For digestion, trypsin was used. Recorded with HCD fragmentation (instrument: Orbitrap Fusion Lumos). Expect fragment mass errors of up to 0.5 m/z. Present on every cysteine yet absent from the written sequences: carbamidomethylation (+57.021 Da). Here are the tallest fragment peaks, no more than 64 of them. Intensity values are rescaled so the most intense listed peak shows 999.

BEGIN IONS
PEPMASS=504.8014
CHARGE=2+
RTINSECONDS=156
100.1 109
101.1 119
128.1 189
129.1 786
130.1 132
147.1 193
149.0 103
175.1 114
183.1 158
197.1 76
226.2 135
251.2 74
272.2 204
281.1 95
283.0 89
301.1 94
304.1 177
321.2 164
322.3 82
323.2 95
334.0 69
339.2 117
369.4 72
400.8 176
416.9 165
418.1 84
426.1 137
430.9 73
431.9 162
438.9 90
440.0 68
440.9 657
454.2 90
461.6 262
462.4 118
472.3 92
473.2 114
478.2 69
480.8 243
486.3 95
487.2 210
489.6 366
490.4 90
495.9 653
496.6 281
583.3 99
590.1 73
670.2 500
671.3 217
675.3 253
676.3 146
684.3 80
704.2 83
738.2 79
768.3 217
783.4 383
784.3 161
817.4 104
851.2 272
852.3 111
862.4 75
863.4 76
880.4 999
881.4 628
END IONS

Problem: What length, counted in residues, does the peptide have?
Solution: 9 residues long.

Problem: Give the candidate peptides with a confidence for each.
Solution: KPISSIHAR, 99%

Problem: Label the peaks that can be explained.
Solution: y1 (175.1), y5 (583.3), y6 (670.2), y7 (783.4), y8 (880.4), y8^2+ (440.9), b2 (226.2), b3 (339.2), b4 (426.1), y4-H2O (478.2), y8-H2O (862.4), y8-NH3 (863.4), b3-H2O (321.2), b8-NH3 (817.4), a1 (101.1), prec-H2O^2+ (495.9), y6 isotope (671.3), y7 isotope (784.3), y8 isotope (881.4)

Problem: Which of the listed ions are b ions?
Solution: b2, b3 and b4.

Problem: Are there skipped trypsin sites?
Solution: No, none.

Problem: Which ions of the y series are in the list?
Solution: y1, y5, y6, y7 and y8.